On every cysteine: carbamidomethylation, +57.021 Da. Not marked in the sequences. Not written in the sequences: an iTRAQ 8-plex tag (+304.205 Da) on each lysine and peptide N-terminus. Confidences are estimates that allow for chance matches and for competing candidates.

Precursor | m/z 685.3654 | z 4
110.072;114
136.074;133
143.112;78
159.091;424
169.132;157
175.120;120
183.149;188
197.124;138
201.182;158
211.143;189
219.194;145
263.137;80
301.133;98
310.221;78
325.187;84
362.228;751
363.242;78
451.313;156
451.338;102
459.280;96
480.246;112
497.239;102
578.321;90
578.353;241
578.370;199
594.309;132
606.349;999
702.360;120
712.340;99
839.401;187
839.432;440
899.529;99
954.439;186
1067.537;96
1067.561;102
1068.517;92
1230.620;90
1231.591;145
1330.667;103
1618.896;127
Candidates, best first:
  GPFPPVWNPIVYLDHNNLWR (prob. 99%)
PTMs: only the fixed ones
Theoretical neutral mass: 2737.4436 Da
Precursor error: -4.0 ppm
Intensity explained: 64%
Backbone bonds with an ion: 10 of 19
Source protein: Amine oxidase (MAOB, A0ABI7VS46)
Taxon: Felis catus
Precursor neutral mass: 2737.432 Da
Residues the ladder does not order: P4-V6, W7-V11, N16-W19
Annotation:
606.349	b3
362.228	b1
839.432	y6
159.091	imm W
578.353	a3
211.143	internal-PI
183.149	internal-PI-CO
954.439	y7
136.074	imm Y
175.120	y1
702.360	y5
110.072	imm H
1067.561	b16-NH3++
899.529	b6
459.280	b2
1067.537	y8
1230.620	y9
325.187	internal-NPI
263.137	internal-VY

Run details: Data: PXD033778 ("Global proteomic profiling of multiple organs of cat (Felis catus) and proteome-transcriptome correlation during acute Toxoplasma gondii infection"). The sample originates from Felis catus. Conditions of this sample: time: 7 days post-infection. Digestion was done with trypsin. The mass spectrometer used for acquisition was TripleTOF 5600.